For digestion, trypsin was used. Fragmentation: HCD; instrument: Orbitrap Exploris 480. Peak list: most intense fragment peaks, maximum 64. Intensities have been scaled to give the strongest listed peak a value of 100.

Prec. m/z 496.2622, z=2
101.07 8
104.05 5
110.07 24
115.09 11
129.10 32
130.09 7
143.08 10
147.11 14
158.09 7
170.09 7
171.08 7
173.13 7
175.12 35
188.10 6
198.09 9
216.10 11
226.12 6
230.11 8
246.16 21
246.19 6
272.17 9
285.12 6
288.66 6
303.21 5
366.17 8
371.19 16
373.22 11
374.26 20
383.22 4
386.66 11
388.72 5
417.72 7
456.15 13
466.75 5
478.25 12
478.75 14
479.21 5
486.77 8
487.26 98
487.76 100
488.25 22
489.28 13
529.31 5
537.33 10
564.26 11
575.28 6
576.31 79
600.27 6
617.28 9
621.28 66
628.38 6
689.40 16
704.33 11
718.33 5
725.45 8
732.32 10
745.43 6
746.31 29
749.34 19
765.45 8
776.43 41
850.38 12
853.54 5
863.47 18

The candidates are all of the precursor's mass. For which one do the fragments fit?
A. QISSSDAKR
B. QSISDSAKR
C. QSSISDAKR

It's C: QSSISDAKR. Tally of matched b and y ions: 7 for A, 9 for B and 11 for C.

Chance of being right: 99%
Ion assignments: {"175.12": "y1 +R", "303.21": "y2 +K", "374.26": "y3 +A", "489.28": "y4 +D", "576.31": "y5 +S", "288.66": "y5^2+", "689.40": "y6 +I", "776.43": "y7 +S", "388.72": "y7^2+", "863.47": "y8 +S", "216.10": "b2 +QS", "158.09": "y1-NH3", "198.09": "b2-H2O", "285.12": "b3-H2O", "600.27": "b6-H2O", "101.07": "a1", "188.10": "a2", "487.26": "prec-H2O^2+", "487.76": "prec-NH3^2+"}
Probably mixed in: AATQGGSNMR, 2+, precursor 496.73. Ions: b2 143.08, y5 564.26, y6 621.28, y7 749.34, y8 850.38